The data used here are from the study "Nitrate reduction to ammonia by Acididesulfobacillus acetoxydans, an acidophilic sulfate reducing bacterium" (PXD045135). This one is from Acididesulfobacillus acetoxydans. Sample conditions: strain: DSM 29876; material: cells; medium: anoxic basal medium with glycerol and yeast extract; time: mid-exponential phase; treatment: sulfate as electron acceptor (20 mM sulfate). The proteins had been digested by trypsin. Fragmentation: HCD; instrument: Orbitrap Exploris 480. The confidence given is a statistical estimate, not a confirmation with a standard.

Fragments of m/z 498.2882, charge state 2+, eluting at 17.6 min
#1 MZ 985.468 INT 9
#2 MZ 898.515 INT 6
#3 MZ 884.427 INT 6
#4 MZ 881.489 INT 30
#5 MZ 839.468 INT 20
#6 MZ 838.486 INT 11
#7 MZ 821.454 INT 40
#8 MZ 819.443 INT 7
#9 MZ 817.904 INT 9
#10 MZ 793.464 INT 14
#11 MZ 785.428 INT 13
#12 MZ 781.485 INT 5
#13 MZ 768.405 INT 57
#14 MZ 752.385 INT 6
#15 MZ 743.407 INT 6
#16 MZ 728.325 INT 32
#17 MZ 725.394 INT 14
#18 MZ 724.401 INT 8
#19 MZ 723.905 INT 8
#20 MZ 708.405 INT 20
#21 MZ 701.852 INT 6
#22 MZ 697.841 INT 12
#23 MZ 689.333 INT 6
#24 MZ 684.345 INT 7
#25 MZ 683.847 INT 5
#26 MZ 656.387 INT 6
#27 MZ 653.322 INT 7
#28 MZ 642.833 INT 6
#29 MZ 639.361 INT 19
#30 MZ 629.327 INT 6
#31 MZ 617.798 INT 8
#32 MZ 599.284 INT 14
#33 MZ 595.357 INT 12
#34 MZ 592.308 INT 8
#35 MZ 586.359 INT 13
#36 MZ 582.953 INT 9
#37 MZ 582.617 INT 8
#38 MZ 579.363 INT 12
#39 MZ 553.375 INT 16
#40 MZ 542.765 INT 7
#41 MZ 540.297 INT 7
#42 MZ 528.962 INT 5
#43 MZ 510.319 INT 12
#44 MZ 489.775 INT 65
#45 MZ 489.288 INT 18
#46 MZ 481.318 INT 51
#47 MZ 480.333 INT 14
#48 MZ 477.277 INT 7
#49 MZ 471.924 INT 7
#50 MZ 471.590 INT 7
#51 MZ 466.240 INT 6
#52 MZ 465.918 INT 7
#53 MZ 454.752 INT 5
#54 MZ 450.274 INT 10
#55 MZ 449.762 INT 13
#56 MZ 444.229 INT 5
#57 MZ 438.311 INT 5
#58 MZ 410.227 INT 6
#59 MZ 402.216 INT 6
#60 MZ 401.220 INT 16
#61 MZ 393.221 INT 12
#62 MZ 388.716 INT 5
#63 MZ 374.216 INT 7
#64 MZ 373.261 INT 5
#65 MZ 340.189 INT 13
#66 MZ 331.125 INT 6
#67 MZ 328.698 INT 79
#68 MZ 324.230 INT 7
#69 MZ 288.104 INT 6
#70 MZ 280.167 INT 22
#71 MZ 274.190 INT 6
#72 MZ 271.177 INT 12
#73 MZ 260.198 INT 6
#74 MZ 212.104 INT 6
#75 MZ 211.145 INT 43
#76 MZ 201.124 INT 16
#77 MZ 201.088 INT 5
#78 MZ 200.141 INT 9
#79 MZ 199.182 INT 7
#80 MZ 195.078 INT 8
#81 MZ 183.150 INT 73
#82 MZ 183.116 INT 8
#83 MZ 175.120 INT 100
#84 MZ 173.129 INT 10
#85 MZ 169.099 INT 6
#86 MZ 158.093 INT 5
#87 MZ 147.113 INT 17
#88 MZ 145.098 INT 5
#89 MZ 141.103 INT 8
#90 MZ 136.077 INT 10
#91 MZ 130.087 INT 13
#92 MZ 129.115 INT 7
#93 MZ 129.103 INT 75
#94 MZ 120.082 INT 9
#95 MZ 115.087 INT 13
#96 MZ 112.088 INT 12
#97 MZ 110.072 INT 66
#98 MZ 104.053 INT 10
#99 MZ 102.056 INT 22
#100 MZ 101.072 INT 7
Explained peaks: 102.056 is imm. E; 112.088 is imm. R-NH3; 129.115 is imm. R; 158.093 is y1-NH3; 175.120 is y1; 183.150 is a2; 211.145 is b2; 328.698 is y5^2+; 340.189 is b3; 393.221 is y6^2+; 401.220 is y3; 449.762 is y7^2+; 489.288 is parent-H2O^2+; 489.775 is parent-NH3^2+; 540.297 is y4-NH3; 595.357 is b5; 639.361 is y5-NH3; 656.387 is y5; 768.405 is y6-NH3; 785.428 is y6; 793.464 is a7; 821.454 is b7; 881.489 is y7-NH3; 898.515 is y7
Leading candidate: PIEVRPER
Confidence in the match: 0.90
Modifications: none; Molecular formula: C43H74N14O13; Theoretical neutral mass: 994.5560 Da; Precursor mass error: +5.9 ppm; Matched intensity: 44%; Bond coverage: 5 of 7; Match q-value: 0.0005; Source protein: Small ribosomal subunit protein uS7 (rpsG, A0A8S0XVA0); Location: 88-95; Taxon: Acididesulfobacillus acetoxydans; Order taken from the database: V4-R5, P6-E7